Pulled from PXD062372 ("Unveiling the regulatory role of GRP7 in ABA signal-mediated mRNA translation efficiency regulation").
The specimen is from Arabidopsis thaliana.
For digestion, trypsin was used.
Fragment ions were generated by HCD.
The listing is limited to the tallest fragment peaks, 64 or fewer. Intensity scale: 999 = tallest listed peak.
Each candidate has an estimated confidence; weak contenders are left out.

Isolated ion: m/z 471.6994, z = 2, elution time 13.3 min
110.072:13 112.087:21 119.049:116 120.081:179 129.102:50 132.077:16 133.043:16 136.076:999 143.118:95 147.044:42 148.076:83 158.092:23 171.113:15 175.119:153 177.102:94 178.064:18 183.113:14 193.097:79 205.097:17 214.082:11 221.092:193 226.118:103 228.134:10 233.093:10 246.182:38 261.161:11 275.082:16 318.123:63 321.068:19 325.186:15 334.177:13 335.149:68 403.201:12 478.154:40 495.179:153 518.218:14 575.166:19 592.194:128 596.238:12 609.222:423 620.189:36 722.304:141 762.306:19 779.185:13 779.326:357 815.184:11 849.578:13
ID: YGLNC[+57.0215]C[+57.0215]R
Certainty: 99%
Elemental formula: C37H59N13O12S2
Bond coverage: 6 of 6
Stretches of unproven order: none
What each peak is: immonium R-NH3 = 112.087 | immonium C(cam) = 133.043 | immonium Y = 136.076 | int(GL-CO) = 143.118 | y1-NH3 = 158.092 | int(GL) = 171.113 | y1 = 175.119 | a2 = 193.097 | b2 = 221.092 | int(LN) = 228.134 | int(NC[+57.0215]) = 275.082 | y2-NH3 = 318.123 | int(C[+57.0215]C[+57.0215]) = 321.068 | b3 = 334.177 | y2 = 335.149 | y3-NH3 = 478.154 | y3 = 495.179 | y4-NH3 = 592.194 | y4 = 609.222 | y5 = 722.304 | y6-NH3 = 762.306 | y6 = 779.326